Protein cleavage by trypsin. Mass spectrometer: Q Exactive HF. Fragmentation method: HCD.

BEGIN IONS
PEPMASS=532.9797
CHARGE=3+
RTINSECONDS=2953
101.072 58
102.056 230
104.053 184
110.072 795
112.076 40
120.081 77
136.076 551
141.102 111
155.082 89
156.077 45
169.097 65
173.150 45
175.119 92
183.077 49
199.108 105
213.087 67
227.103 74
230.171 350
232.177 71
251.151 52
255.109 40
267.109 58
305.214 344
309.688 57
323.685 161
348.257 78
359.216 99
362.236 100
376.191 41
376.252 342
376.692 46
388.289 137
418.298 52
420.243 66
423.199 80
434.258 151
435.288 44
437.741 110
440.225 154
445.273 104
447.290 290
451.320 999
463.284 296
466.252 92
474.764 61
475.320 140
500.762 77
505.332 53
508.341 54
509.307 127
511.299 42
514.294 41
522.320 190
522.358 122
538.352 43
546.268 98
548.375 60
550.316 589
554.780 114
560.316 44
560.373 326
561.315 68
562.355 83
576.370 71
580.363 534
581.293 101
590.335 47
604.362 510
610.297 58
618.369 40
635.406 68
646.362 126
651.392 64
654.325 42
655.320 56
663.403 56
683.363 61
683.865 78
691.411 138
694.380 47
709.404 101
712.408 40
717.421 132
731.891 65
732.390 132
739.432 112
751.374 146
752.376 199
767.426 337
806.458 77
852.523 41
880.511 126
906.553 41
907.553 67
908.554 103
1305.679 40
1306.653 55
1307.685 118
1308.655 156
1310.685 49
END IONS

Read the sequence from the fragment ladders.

The neutral mass calculated from the precursor m/z 532.9797 and charge 3+ is 1595.917 Da.

y ladder from the C-terminus, baseline water + proton = 19.018:
y1 451.320: +432.302 = K(+304.21)
y2 580.363: +129.043 = E
y3 717.421: +137.058 = H
Last y ion to whole peptide (MH+): 879.50 = a gap (residues unknown)

b ladder as read from the N-terminus, with a proton (1.007) as the base:
b1 362.236: +361.229 = G with the terminal +304.21
b2 475.320: +113.084 = L/I
b3 604.362: +129.042 = E
b4 767.426: +163.064 = Y
b5 880.511: +113.085 = L/I
Step from the final b ion to the whole peptide (MH+ - H2O): 698.40 = a gap (residues unknown)

Matched to [TMTpro]-GLEYLHEK[TMTpro], 1595.917 Da calc. The masses do not tell L from I, so that choice is not read from the ladders.

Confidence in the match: 0.99
Matched peaks: y1 451.320, y2 580.363, y3 717.421, y3++ 359.216, b1 362.236, b2 475.320, b3 604.362, b4 767.426, b5 880.511, y2-H2O 562.355, a3 576.370, a4 739.432, E immonium 102.056, H immonium 110.072, Y immonium 136.076, cleaved tag 305.214